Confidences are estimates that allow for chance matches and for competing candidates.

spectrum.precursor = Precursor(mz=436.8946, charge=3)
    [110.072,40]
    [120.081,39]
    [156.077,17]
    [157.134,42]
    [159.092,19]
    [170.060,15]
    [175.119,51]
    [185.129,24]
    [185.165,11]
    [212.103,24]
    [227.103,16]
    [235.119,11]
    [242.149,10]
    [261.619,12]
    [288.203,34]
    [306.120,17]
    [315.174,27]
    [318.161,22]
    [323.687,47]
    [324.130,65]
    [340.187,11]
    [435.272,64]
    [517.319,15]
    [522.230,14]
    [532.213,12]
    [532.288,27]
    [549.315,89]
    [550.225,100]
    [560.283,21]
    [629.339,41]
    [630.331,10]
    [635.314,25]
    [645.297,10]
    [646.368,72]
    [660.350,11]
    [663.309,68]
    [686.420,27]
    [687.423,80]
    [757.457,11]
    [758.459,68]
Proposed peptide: ADHPELPNFIR - near certain, 99%
PTMs: none | Formula: C59H89N17O17 | Precursor error: -0.2 ppm | Bond coverage: 7 of 10 | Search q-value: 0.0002 | Protein match: L,D-transpeptidase (EHO51_07100, A0A3G8M4E2) | Observed mass: 1307.662 Da | Residues the ladder does not order: A1-H3, P4-E5
Assignments: 175.119 y1; 288.203 y2; 435.272 y3; 549.315 y4; 646.368 y5; 323.687 y5 2+; 324.130 b3; 550.225 b5; 663.309 b6; 532.288 y4-NH3; 629.339 y5-NH3; 315.174 y5-NH3 2+; 306.120 b3-H2O; 532.213 b5-H2O; 645.297 b6-H2O; 522.230 a5; 635.314 a6; 212.103 internal PN; 227.103 internal PE; 235.119 internal HP; 340.187 internal PEL; 110.072 imm H; 120.081 imm F

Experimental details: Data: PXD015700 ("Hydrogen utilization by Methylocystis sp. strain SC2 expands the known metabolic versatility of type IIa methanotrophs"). Organism(s): Methylocystis hydrogenophila. Recorded for this sample: strain: SC2; material: cells. The digest was prepared with trypsin. Instrument for these spectra: Q Exactive.